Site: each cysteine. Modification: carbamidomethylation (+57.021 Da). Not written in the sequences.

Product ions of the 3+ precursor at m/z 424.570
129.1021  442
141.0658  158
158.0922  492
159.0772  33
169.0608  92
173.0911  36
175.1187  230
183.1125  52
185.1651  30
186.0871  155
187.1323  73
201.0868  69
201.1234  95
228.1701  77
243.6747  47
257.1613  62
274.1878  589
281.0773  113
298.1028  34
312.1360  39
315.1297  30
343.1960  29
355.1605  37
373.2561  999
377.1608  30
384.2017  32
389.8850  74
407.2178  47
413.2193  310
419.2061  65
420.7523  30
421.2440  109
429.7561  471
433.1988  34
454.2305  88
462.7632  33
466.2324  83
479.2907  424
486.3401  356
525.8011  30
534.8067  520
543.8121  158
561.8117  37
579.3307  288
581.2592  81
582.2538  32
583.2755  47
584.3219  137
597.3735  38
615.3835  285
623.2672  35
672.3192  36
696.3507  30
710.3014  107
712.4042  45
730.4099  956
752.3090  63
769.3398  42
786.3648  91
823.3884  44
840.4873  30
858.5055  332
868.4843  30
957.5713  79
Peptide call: NAEVKDELVVR [confident, 99%]
Modified residues: none; Formula: C54H94N16O19; Bond coverage: 10 of 10; Species: Ferrimicrobium acidiphilum; Measured neutral mass: 1270.688 Da
Explained peaks: 158.0922 a2 | 169.0608 b2-NH3 | 173.0911 int AE-CO | 175.1187 y1 | 186.0871 b2 | 187.1323 y3++ | 201.0868 int AE | 228.1701 int VK | 243.6747 y4++ | 257.1613 y2-NH3 | 274.1878 y2 | 298.1028 b3-NH3 | 315.1297 b3 | 343.1960 int VKD | 373.2561 y3 | 420.7523 y7-H2O++ | 421.2440 y7-NH3++ | 429.7561 y7++ | 479.2907 y8++ | 486.3401 y4 | 534.8067 y9-H2O++ | 543.8121 y9++ | 579.3307 y10++ | 597.3735 y5-H2O | 615.3835 y5 | 712.4042 y6-H2O | 730.4099 y6 | 769.3398 b7-NH3 | 786.3648 b7 | 840.4873 y7-H2O | 858.5055 y7 | 957.5713 y8

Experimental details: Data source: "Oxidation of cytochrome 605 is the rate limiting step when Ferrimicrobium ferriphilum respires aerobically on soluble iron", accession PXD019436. The sample originates from Ferrimicrobium acidiphilum DSM 19497. The sample: strain: DSM 19497; material: cells. Enzymatic digestion was performed using trypsin. The mass spectrometer used was Orbitrap Fusion, with HCD as the fragmentation method.